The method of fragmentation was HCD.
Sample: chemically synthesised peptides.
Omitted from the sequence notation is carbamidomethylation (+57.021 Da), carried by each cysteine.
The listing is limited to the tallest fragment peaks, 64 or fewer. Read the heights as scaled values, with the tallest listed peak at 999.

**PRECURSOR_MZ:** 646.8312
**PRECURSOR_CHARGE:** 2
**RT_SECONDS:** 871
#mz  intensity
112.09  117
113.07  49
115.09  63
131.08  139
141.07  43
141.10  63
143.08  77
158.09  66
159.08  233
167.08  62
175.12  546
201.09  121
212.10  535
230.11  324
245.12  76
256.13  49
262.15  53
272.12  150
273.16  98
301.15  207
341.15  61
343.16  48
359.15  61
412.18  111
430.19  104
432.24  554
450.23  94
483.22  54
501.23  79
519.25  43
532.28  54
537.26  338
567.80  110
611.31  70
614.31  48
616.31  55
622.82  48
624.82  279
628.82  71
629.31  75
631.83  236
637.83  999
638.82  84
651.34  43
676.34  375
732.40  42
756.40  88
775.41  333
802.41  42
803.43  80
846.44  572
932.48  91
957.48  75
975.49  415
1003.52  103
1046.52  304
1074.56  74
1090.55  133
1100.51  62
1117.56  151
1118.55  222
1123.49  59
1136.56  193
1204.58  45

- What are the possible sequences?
  ASAAEAVRSSTSR
Assignment confidence: firm

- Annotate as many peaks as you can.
  imm(R-NH3) 112.09
int(AA-CO) 115.09
a2 131.08
b2-H2O 141.07
int(AA) 143.08
y1-NH3 158.09
b2 159.08
y1 175.12
int(AE) 201.09
b3-H2O 212.10
b3 230.11
y2-NH3 245.12
y2 262.15
int(AAE) 272.12
a4 273.16
b4 301.15
int(AAEA) 343.16
int(SAAE) 359.15
b5-H2O 412.18
b5 430.19
y8++ 432.24
y4 450.23
b6-H2O 483.22
b6 501.23
y5-H2O 519.25
y10++ 532.28
y5 537.26
y11++ 567.80
y12++ 611.31
precursor-H2O++ 637.83
y6-NH3 676.34
b8 756.40
y7-NH3 775.41
y8-NH3 846.44
y9-NH3 975.49
y10-NH3 1046.52
a12 1090.55
y11-NH3 1117.56
b12 1118.55
y12-NH3 1204.58